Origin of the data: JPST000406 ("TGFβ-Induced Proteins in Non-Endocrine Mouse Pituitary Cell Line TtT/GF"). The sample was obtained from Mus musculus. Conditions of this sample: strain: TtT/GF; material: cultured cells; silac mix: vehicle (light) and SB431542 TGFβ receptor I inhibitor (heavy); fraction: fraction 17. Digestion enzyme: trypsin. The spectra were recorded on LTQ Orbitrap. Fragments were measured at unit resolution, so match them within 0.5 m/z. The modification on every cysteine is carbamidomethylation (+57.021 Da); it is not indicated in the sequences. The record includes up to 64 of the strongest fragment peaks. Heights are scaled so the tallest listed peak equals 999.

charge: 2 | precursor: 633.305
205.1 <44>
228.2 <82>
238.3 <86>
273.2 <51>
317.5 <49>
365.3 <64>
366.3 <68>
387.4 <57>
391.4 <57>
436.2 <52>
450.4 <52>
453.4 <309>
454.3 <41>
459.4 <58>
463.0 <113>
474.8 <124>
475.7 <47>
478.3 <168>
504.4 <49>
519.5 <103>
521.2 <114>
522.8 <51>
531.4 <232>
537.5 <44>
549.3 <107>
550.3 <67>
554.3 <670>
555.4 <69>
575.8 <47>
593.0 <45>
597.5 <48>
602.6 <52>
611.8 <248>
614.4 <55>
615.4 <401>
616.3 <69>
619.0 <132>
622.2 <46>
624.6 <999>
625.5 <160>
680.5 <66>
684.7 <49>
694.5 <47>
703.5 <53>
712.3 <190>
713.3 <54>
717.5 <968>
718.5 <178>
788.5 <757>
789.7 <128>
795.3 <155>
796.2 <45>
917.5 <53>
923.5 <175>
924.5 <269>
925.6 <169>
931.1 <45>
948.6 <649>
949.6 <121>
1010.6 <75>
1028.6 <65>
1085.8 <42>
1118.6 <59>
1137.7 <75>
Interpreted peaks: y2+ = 238.3 | y3+ = 366.3 | y4+ = 453.4 | y5+ = 554.3 | y6+ = 717.5 | y7+ = 788.5 | y8+ = 948.6 | y8++ = 474.8 | y10+ = 1118.6 | b2+ = 205.1 | b4+ = 478.3 | b5+ = 549.3 | b6+ = 712.3 | b9+ = 1028.6 | b6-H2O+ = 694.5 | b9-H2O+ = 1010.6 | a4+ = 450.4 | y9++ or b5-H2O+ = 531.4 | prec-H2O++ = 624.6 | y4+ isotope = 454.3 | y5+ isotope = 555.4 | b6+ isotope = 713.3 | y6+ isotope = 718.5 | y7+ isotope = 789.7 | y8+ isotope = 949.6
Match: FGLCAYTSQGR[+6.0201] (99%)
Modifications: a heavy SILAC label on R11 | Monoisotopic mass: 1264.5966 Da | Share of listed intensity explained: 64% | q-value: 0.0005 | Source protein: Valine--tRNA ligase (Vars1, Q9Z1Q9) | Location: 923-933 | Order not shown by the fragments: G10-R11